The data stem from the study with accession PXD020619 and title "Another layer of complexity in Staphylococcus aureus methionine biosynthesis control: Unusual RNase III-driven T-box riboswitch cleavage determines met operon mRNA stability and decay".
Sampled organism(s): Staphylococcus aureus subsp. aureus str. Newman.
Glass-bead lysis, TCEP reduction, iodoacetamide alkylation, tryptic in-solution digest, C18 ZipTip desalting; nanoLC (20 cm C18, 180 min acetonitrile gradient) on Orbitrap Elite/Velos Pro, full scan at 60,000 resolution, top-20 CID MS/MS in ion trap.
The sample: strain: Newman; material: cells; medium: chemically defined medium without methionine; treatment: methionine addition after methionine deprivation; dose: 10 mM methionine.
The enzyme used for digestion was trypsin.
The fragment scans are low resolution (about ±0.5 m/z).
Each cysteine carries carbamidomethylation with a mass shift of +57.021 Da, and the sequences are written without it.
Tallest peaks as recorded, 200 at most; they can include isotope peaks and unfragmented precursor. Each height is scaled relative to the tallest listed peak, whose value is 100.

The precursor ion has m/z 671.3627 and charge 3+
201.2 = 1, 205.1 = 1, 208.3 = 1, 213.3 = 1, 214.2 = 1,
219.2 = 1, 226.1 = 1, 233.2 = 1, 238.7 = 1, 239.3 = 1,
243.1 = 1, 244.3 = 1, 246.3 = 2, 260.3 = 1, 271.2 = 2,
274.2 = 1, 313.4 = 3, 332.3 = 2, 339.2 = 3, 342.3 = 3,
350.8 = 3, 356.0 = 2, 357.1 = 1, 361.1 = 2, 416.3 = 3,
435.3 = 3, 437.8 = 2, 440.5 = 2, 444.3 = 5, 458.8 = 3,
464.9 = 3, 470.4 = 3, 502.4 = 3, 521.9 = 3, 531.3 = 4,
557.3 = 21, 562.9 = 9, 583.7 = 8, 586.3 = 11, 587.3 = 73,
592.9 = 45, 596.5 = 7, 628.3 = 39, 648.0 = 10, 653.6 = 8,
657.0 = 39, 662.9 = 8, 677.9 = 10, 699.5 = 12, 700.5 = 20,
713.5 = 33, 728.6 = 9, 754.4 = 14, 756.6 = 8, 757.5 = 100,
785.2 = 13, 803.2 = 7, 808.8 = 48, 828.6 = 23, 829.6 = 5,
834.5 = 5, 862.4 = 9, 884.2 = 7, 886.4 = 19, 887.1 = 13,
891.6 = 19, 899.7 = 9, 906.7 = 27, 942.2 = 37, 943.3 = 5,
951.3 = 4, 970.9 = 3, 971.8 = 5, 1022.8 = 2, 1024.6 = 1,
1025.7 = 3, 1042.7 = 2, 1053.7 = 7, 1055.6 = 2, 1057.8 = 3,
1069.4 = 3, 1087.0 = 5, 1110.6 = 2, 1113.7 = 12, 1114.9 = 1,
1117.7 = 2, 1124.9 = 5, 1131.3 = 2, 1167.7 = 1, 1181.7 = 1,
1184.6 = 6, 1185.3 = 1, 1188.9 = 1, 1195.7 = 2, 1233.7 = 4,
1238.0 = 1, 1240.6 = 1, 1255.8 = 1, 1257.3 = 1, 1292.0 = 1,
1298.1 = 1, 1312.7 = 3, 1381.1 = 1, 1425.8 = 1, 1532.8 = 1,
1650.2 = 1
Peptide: MVNVILDKEAAAGLPEDVK - 99%
Intensity explained: 59% | Cleavages seen: 11 of 18 | From protein: Uncharacterized protein (NWMN_1746, A0A0H3KHB9) | Precursor neutral mass: 2011.066 Da | Stretches of unproven order: M1-V2, L6-E9, P15-D17, V18-K19
Identified fragments: 587.3 (y5) | 700.5 (y6) | 350.8 (y6++) | 757.5 (y7) | 828.6 (y8) | 899.7 (y9) | 728.6 (y14++) | 785.2 (y15++) | 834.5 (y16++) | 891.6 (y17++) | 444.3 (b4) | 1042.7 (b9) | 521.9 (b9++) | 1113.7 (b10) | 1184.6 (b11) | 592.9 (b11++) | 628.3 (b12++) | 1312.7 (b13) | 657.0 (b13++) | 713.5 (b14++) | 884.2 (b17++) | 662.9 (y13-H2O++) | 653.6 (b6-NH3) | 648.0 (b13-H2O++) | 416.3 (a4) | 557.3 (b5 or b10++) | 829.6 (y8 M+1) | 1114.9 (b10 M+1)